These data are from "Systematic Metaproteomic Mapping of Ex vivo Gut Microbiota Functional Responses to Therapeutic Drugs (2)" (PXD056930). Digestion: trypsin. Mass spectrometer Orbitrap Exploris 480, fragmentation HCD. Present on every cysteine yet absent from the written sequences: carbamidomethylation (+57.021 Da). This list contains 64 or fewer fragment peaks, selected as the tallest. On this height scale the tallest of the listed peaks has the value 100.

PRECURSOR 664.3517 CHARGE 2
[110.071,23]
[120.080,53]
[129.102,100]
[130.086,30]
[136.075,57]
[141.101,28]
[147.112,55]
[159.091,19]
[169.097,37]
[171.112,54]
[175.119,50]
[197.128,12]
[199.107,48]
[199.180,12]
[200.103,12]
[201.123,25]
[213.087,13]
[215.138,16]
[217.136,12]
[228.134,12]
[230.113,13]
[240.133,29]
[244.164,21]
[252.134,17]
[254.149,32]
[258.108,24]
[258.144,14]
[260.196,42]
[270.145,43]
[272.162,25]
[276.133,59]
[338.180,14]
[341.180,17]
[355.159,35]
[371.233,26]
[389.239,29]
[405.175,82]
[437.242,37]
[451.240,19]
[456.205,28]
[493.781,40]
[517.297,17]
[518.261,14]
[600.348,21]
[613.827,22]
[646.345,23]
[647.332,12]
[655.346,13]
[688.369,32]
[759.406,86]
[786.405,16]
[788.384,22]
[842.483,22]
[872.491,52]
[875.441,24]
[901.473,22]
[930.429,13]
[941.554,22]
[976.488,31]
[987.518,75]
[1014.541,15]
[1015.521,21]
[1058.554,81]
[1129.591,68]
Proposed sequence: TPAADIANQATVR
Probability: 0.99
Also possible: n/a
Calculated monoisotopic mass: 1326.6892 Da
Mass error: -0.2 ppm
Matched intensity: 41%
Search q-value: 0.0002
Neutral mass: 1326.689 Da
Peak labels: y7 759.406, y10 1058.554, y9 987.518, y11 1129.591, a2 171.112, y8 872.491, y1 175.119, b2 199.107, b3 270.145, internal PAAD 355.159, internal ATV-18 254.149, y6 688.369, internal PAA 240.133, b5 456.205, internal ATV 272.162, internal AAD 258.108, y12^2+ 613.827, b3-18 252.134, b4 341.180, precursor-18^2+ 655.346